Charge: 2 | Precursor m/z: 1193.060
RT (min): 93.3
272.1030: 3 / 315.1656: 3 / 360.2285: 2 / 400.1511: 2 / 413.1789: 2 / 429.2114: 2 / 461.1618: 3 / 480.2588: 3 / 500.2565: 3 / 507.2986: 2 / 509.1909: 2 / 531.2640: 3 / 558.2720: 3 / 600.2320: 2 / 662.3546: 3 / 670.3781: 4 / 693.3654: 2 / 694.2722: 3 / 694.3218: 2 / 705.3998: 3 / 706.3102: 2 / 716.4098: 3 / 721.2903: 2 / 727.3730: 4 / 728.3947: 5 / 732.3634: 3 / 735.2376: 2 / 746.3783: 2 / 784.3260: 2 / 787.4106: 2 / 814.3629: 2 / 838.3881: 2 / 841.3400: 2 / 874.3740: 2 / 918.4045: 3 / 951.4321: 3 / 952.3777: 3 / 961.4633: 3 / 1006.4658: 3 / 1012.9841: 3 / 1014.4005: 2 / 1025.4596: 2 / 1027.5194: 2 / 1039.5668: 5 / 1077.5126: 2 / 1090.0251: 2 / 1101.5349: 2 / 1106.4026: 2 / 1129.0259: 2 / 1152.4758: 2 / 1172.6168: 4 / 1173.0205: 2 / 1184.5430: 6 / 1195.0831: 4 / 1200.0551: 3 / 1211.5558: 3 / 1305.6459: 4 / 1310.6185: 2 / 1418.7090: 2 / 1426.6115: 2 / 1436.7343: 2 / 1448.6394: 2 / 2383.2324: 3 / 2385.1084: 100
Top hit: QSSNLYC[Propionamide]TLEVDSFGYFVNK
How sure: 90%
PTMs: propionamide on C7; Elemental formula: C107H157N25O35S; Calculated monoisotopic mass: 2384.0995 Da; Matched intensity: 47%; Backbone bonds with an ion: 5 of 19
Ions assigned:
ion	m/z
y3 +VNK	360.2285
y4 +F	507.2986
y6 +GY	727.3730
y8 +SF	961.4633
y19^2	1129.0259
y14-NH3^2	838.3881
b4-NH3	400.1511
p-NH3^2	1184.5430
p	2385.1084

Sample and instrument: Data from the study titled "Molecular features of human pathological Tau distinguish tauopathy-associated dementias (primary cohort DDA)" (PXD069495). Sample source (organism): Homo sapiens. Recorded for this sample: material: cerebral cortex; clinical group: chronic traumatic encephalopathy; extract: sarkosyl-insoluble fraction. The sample was digested using trypsin. The instrument was timsTOF Pro.